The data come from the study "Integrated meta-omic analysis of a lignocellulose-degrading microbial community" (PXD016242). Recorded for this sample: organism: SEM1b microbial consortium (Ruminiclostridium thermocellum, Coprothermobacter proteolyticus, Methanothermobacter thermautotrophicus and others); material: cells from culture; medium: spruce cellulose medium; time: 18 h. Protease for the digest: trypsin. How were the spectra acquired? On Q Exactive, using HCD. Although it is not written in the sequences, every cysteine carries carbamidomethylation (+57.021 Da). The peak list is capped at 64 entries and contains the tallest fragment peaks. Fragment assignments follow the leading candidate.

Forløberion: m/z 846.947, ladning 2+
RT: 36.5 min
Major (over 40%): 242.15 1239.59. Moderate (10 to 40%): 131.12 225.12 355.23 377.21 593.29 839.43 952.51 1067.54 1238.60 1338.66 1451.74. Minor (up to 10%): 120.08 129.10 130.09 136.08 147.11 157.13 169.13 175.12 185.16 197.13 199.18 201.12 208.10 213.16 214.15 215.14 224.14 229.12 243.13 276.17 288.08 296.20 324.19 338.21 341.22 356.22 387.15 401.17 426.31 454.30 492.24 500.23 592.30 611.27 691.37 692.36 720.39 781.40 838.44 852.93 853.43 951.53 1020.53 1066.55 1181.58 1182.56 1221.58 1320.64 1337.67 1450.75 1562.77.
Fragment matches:
242.15: b2
1239.59: y11
355.23: b3
1338.66: y12
1451.74: y13
377.21: y3
225.12: b2-17
952.51: y8
839.43: y7
1067.54: y9
593.29: y5
692.36: y6
185.16: internal LV-28
120.08: Imm-F
1182.56: y10
214.15: a2
175.12: y1
213.16: internal LV
341.22: internal QLV
492.24: y4
201.12: internal VT
387.15: internal VGDD
401.17: internal GDDL
338.21: b3-17
1221.58: y11-18
1562.77: y14-17
781.40: y14-18(2+)
288.08: internal GDD
276.17: y2
229.12: internal DL
224.14: b2-18
454.30: b4
426.31: a4
1320.64: y12-18
Proposed peptide: IQLVGDDLFVTN[+0.9840]TTR - 0.99
Elemental formula: C74H121N19O26
Calculated mass: 1691.8730 Da
Matched intensity: 79%
Bond coverage: 13 of 14
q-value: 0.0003
From protein: Enolase (eno, A3DBQ5)
Neutral mass: 1691.879 Da
Stretches of unproven order: I1-Q2